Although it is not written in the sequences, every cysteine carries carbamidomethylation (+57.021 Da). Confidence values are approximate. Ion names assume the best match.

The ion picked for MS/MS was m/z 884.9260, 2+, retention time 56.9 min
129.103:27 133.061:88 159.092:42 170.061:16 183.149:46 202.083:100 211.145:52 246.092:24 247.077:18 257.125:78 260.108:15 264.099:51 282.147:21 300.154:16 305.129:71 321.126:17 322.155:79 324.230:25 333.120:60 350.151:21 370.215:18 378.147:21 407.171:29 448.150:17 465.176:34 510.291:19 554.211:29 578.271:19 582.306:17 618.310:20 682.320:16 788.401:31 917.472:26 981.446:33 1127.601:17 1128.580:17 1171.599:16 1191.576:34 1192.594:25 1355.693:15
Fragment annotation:
y1	133.061
immonium W	159.092
PI-CO internal	183.149
SGG internal	202.083
PI internal	211.145
y2-H2O	246.092
y2-NH3	247.077
y2	264.099
PTT-H2O internal	282.147
PTT internal	300.154
y3	321.126
a2	322.155
PII internal	324.230
b2	350.151
y4	378.147
b3	407.171
y5-NH3	448.150
y5	465.176
PTTPI internal	510.291
b4	554.211
y6	578.271
b5-CH4SO	618.310
y8	788.401
b8	981.446
b10	1191.576
Ranked matches:
* WYGM[+15.9949]KPTTPIISGGMN - 99%
Monoisotopic mass: 1767.8324 Da; Error: +2.8 ppm; Matched intensity: 67%; Bonds covered: 10 of 15; Termini: one end was not made by the enzyme; Stretches of unproven order: W1-Y2, K5-T8, P9-I10

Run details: Metaproteomic profiling of the symbiont-bearing trophosome of a methane-seep tubeworm, integrated with symbiont genome and holobiont transcriptome data, to study host-symbiont interdependence. Trophosome tissue from three individuals served as replicates; there are no experimental treatment groups. Conditions of this sample: organism: Paraescarpia echinospica with endosymbiont; material: trophosome; setting: deep-sea cold seep. Protease for the digest: trypsin. Note that the instrument was LTQ Orbitrap.